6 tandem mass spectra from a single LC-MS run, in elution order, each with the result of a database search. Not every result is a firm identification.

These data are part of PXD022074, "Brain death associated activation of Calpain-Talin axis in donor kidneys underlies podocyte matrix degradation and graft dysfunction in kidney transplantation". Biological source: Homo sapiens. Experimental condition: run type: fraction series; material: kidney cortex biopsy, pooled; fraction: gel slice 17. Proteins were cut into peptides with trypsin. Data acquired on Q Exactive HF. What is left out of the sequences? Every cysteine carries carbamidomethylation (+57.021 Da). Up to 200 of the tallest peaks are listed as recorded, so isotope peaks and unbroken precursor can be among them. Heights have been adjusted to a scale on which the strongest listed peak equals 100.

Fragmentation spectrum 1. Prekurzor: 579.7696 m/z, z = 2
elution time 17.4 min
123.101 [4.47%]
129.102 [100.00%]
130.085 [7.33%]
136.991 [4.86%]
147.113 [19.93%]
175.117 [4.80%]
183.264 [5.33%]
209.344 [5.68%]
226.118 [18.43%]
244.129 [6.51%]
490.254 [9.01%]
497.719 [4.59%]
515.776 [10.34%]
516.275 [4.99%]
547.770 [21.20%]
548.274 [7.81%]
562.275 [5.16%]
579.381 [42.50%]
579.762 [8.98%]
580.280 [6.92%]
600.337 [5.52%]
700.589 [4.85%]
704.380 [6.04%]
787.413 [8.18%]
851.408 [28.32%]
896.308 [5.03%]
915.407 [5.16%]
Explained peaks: none
Assignment: no reliable match

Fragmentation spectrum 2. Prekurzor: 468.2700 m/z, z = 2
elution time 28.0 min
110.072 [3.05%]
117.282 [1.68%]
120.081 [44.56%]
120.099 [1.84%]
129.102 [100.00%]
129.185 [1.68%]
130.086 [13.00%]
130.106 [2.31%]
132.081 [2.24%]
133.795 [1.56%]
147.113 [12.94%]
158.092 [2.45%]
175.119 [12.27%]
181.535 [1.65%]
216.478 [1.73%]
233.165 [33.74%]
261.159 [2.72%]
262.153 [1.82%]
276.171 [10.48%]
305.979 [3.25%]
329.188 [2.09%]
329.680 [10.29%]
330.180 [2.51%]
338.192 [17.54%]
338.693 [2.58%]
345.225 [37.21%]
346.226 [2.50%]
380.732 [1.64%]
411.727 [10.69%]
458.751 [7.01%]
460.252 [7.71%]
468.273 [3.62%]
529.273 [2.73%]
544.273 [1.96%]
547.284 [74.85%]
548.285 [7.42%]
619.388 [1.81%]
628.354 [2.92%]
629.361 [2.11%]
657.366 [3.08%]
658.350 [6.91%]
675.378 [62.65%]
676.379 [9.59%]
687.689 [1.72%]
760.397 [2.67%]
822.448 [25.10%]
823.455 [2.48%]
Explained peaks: y5 (547.284) | y6 (675.378) | immonium F (120.081) | y3 (345.225) | a2 (233.165) | y7 (822.448) | y6^2 (338.192) | y1 (175.119) | y7^2 (411.727) | int. FK (276.171) | y6-NH3^2 (329.680) | y6 13C (676.379) | y4 (460.252) | y5 13C (548.285) | y6-NH3 (658.350) | y6-H2O (657.366) | y5-H2O (529.273) | b2 (261.159) | y6^2 13C (338.693) | y6-NH3^2 13C (330.180) | y3 13C (346.226) | y7 13C (823.455) | y1-NH3 (158.092) | y6-H2O^2 (329.188)
Assignment: IFKSDGLR
Reliability: 0.95

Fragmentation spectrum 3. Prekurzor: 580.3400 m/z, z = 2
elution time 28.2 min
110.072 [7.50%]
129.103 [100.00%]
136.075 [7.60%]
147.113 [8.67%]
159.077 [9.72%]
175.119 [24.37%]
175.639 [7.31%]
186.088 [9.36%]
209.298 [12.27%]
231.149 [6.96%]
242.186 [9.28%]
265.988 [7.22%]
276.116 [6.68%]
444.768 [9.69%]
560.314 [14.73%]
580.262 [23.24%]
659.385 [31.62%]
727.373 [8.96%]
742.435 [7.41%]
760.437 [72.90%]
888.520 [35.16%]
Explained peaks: y7 (760.437) | y8 (888.520) | y6 (659.385) | y1 (175.119) | y5 (560.314) | b2 (159.077) | y8^2 (444.768) | int. IK (242.186)
Assignment: SAIKTVGLQSR
Reliability: 0.90

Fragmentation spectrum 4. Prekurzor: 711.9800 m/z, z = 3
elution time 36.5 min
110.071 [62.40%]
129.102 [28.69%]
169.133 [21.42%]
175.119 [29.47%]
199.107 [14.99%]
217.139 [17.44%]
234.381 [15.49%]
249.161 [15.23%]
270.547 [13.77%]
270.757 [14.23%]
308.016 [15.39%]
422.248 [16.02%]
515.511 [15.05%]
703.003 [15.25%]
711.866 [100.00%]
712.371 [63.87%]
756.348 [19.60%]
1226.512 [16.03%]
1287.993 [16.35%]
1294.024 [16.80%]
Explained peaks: none
Assignment: no confident match

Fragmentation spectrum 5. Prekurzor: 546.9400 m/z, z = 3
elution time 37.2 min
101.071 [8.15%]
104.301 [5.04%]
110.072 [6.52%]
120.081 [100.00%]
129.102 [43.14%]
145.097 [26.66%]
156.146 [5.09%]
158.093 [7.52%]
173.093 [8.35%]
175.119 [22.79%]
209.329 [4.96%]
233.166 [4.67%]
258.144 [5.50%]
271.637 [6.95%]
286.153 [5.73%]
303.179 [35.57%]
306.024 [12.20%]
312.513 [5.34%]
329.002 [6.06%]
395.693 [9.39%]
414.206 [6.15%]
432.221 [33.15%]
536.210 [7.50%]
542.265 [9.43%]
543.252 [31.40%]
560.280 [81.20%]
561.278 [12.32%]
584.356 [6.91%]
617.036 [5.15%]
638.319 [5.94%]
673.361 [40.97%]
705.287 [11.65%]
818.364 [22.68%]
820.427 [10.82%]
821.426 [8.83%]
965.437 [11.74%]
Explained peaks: none
Assignment: no reliable match

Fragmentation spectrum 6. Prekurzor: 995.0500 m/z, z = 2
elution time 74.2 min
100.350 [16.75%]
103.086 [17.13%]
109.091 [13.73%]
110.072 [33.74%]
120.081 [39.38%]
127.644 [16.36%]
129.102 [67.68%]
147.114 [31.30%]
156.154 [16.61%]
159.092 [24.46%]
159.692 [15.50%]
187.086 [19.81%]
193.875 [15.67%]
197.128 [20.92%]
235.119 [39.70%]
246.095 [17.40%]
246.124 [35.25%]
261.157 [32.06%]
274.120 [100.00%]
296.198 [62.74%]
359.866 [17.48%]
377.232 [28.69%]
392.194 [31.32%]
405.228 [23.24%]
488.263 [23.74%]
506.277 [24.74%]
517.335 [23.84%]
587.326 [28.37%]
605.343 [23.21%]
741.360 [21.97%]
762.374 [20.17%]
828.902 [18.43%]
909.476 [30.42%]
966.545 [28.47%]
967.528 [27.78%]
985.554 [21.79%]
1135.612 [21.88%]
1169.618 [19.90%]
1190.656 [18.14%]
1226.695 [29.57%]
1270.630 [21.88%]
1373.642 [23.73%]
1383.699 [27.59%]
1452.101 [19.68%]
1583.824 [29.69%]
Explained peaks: none
Assignment: no peptide assigned